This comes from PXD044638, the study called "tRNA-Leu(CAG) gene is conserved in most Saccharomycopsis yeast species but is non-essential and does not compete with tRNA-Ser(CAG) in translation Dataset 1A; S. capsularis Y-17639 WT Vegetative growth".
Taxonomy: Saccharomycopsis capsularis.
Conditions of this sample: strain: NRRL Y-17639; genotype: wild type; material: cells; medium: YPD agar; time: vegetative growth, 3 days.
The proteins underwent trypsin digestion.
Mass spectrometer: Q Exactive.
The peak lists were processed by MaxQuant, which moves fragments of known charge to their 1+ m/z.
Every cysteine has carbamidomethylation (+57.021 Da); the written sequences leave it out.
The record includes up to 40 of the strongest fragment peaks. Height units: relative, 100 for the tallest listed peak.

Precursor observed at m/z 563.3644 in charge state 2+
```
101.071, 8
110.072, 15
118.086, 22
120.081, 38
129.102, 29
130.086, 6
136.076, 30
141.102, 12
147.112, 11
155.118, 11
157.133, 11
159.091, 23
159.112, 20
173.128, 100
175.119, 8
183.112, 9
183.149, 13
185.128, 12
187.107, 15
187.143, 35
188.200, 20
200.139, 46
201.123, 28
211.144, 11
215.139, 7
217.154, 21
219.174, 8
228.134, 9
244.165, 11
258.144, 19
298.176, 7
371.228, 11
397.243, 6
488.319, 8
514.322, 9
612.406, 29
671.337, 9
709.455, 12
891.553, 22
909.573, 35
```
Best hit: SLGLKLPISVV
Estimated probability: 99%
Modifications: none; Formula: C53H96N12O14; Theoretical neutral mass: 1124.7169 Da; Mass error: -2.4 ppm; Intensity explained: 49%; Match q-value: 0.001; Order not shown by the fragments: S1-L2, K5-L6, I8-S9
Marked peaks:
118.086 y(1)
159.112 internal-SV-CO
173.128 a(2)
183.112 b(2)-H2O
183.149 internal-LP-CO
187.107 internal-SV
201.123 b(2)
211.144 internal-LP
217.154 y(2)
258.144 b(3)
298.176 internal-PIS
371.228 b(4)
397.243 internal-PISV
514.322 y(5)
612.406 b(6)
709.455 b(7)
909.573 b(9)